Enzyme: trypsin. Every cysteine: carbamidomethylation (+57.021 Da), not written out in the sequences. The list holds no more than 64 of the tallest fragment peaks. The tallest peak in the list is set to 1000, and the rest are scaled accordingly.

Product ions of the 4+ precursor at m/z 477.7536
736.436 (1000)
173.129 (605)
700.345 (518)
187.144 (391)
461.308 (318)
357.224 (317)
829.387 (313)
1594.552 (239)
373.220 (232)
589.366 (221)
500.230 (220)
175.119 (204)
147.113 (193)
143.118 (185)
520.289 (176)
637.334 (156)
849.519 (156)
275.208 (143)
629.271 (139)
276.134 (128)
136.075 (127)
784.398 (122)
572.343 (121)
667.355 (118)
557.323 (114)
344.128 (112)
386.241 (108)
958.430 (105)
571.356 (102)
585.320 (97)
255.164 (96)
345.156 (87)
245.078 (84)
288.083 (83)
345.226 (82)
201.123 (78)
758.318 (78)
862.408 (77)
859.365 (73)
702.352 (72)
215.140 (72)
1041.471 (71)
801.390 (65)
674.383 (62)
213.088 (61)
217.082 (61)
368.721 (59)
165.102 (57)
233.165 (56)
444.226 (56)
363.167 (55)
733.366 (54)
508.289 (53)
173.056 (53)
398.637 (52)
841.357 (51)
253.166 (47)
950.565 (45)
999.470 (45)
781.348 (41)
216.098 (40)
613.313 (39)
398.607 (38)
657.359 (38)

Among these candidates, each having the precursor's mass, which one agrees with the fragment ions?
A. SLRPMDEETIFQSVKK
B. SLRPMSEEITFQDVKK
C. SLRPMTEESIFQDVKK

Option A. Matched b and y ions stand at 14 for A, 6 for B and 5 for C.

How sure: high
Assignments:
147.113: y(1)
173.129: a(2)
187.144: internal TI-CO
201.123: b(2)
215.140: internal TI
216.098: internal QS
217.082: internal DE-CO
245.078: internal DE
275.208: y(2)
276.134: internal FQ
344.128: internal PMD
345.156: internal FQS-H2O
357.224: b(3)
363.167: internal FQS
368.721: y(6)++
461.308: y(4)
500.230: internal RPMD
557.323: a(5)
571.356: y(5)-H2O
572.343: y(5)-NH3
585.320: b(5)
589.366: y(5)
700.345: b(6)
736.436: y(6)
801.390: a(7)
829.387: b(7)
849.519: y(7)
950.565: y(8)
958.430: b(8)
1041.471: b(9)-H2O